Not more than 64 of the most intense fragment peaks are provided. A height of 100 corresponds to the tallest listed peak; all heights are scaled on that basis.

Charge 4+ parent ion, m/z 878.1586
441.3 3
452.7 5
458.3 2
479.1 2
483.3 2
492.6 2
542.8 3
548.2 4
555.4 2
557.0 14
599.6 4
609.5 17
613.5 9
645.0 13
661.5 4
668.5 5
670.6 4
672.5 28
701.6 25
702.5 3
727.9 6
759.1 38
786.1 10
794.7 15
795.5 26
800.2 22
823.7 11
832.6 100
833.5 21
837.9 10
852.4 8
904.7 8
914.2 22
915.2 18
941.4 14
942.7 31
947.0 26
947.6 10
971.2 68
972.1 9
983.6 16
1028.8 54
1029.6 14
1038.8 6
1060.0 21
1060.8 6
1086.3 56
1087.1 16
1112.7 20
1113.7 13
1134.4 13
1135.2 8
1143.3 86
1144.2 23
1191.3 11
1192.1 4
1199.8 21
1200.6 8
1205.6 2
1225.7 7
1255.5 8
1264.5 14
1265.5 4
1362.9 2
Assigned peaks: y7 at 904.7, y10 2+ at 609.5, y11 2+ at 645.0, y12 2+ at 701.6, y13 2+ at 759.1, y14 2+ at 832.6, y15 2+ at 914.2, y16 2+ at 942.7, y17 2+ at 971.2, y18 2+ at 1028.8, y19 2+ at 1086.3, y20 2+ at 1143.3, y21 2+ at 1199.8, y21 3+ at 800.2, y22 2+ at 1264.5, y25 3+ at 947.0, b6 at 672.5, b9 at 983.6, b9 2+ at 492.6, b10 at 1112.7, b10 2+ at 557.0, b11 at 1225.7, b11 2+ at 613.5, b12 2+ at 670.6, b13 2+ at 727.9, y20-H2O 2+ at 1134.4, b8-H2O at 852.4, a4 at 458.3, b10 13C at 1113.7
Putative peptide: LDEKGEPTLELNDDGGYFDLAPTDLGENC(+57.02)RR (prob. 0.99)
Modified residues: carbamidomethylation on C29
Chemical formula: C148H229N41O56S
Calculated monoisotopic mass: 3508.6053 Da
Backbone bonds with an ion: 15 of 30
Neutral mass: 3508.605 Da

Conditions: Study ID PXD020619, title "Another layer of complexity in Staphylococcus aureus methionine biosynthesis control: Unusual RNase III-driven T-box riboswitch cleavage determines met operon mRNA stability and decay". Sampled organism(s): Staphylococcus aureus subsp. aureus str. Newman. The sample: strain: Newman; material: cells; medium: chemically defined medium without methionine; treatment: methionine addition after methionine deprivation; dose: 10 mM methionine. The proteins had been digested by trypsin. Fragment m/z values are accurate only to about 0.5.